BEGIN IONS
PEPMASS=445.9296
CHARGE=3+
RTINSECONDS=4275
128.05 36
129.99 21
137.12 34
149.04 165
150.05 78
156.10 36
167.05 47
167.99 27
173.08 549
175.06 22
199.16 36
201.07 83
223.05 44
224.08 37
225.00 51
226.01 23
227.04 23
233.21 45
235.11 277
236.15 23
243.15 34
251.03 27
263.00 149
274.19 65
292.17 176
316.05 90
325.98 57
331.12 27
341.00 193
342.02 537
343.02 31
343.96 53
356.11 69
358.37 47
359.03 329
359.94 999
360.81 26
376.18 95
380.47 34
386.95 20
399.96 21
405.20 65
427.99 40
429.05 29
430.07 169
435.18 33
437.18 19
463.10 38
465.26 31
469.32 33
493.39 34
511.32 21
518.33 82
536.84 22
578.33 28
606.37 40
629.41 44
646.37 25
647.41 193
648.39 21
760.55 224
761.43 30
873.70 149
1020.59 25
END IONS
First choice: SLDFLIELLHK(+8)
Certainty: near certain
Molecular formula: C57[13C]6H102N12[15N]2O17
Calculated monoisotopic mass: 1334.7689 Da
Precursor error: -1.5 ppm
Explained intensity: 34%
Cleavages seen: 8 of 10
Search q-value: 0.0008
Neutral mass: 1334.767 Da
Peaks accounted for:
mz,ion
292.17,y(2)
405.20,y(3)
518.33,y(4)
647.41,y(5)
760.55,y(6)
873.70,y(7)
1020.59,y(8)
341.00,y(8)^3
201.07,b(2)
316.05,b(3)
463.10,b(4)
137.12,y(1)-H2O
274.19,y(2)-H2O
629.41,y(5)-H2O
173.08,a(2)
648.39,y(5)+i
761.43,y(6)+i

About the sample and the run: Sample species: Homo sapiens. Conditions of this sample: strain: HEK293 Flp-In T-REx; material: whole cell lysate; medium: SILAC DMEM high glucose with 10% dialyzed FBS; time: 72 h after siRNA transfection; silac mix: TRABD siRNA versus non-targeting siRNA. The peptides result from digestion with trypsin. Precursors were fragmented using HCD; instrument: Orbitrap Ascend. Low-resolution MS/MS; allow 0.5 m/z on fragment masses.